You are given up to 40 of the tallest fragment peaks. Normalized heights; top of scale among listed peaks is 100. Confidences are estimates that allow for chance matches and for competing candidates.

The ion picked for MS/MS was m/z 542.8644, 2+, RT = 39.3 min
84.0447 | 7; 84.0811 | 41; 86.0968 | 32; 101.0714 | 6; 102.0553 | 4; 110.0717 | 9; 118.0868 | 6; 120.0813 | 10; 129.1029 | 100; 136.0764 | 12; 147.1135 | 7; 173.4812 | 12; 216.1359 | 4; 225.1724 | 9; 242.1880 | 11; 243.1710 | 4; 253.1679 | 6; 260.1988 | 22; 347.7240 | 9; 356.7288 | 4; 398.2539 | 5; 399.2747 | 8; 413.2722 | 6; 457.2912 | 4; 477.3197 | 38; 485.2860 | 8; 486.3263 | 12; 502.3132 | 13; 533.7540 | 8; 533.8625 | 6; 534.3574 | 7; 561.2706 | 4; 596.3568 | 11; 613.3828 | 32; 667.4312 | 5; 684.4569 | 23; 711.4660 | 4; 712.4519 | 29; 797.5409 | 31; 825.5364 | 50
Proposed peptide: RLQSKVLKL
Certainty: 0.95
Mods: none; Elemental formula: C49H93N15O12; Monoisotopic mass: 1083.7128 Da; Matched intensity: 64%; Bonds covered: 6 of 8; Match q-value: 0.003; Protein match: Eukaryotic peptide chain release factor subunit 1 (ETF1, P62495); Taxon: Homo sapiens
Peaks accounted for:
mz,ion
260.1988,y2
398.2539,b3
485.2860,b4
613.3828,b5
712.4519,b6
356.7288,b6^2
825.5364,b7
413.2722,b7^2
477.3197,b8^2
242.1880,y2-18
243.1710,y2-17
253.1679,b2-17
596.3568,b5-17
347.7240,b6-18^2
457.2912,a4
684.4569,a6
797.5409,a7
533.8625,parent-18^2
534.3574,parent-17^2
216.1359,internal SK
84.0447,imm. Q-17
84.0811,imm. K-17
86.0968,imm. L/I
101.0714,imm. Q

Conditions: Sample from Homo sapiens. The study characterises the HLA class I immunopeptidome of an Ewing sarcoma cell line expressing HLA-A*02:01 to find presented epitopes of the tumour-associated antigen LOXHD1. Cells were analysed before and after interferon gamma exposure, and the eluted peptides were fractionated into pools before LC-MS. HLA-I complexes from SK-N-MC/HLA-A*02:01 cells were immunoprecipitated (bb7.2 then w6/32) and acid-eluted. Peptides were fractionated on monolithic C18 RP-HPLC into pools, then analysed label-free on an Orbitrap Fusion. Sample conditions: run type: fraction series; strain: SK-N-MC expressing HLA-A*02:01; material: cells; health: Ewing sarcoma; treatment: interferon gamma; dose: 100 IU/mL; time: 24 h; extract: HLA class I peptides (bb7.2 immunoprecipitation); fraction: 9. The peptides were measured without protease digestion. Spectra were acquired by HCD fragmentation; the instrument was Orbitrap Fusion.